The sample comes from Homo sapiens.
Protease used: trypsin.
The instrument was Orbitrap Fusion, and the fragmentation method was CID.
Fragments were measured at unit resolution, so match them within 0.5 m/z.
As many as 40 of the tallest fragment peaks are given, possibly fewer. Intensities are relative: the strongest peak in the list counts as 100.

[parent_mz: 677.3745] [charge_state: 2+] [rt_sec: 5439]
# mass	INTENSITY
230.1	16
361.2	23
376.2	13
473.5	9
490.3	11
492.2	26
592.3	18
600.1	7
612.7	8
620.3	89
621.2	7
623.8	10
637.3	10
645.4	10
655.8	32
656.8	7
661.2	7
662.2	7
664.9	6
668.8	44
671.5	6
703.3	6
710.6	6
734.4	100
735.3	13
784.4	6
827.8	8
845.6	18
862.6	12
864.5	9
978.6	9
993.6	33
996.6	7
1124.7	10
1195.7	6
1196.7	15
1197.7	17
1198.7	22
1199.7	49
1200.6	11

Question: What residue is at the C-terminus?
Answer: Residue: lysine (K).

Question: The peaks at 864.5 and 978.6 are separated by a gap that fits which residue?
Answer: gap=114.1; residue=asparagine (N); residue mass=114.0

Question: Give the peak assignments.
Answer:
ion	m/z
y1+	376.2
y2+	490.3
y3+	637.3
y4+	734.4
y5+	862.6
y6+	993.6
b1+	361.2
b2+	492.2
b3+	620.3
b5+	864.5
b6+	978.6
a3+	592.3
parent-H2O++	668.8
b3+ 13C	621.2
y4+ 13C	735.3

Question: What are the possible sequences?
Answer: (tmt)-MMQPFNK(tmt)
Probability correct: 0.99
Alternative assignments: none found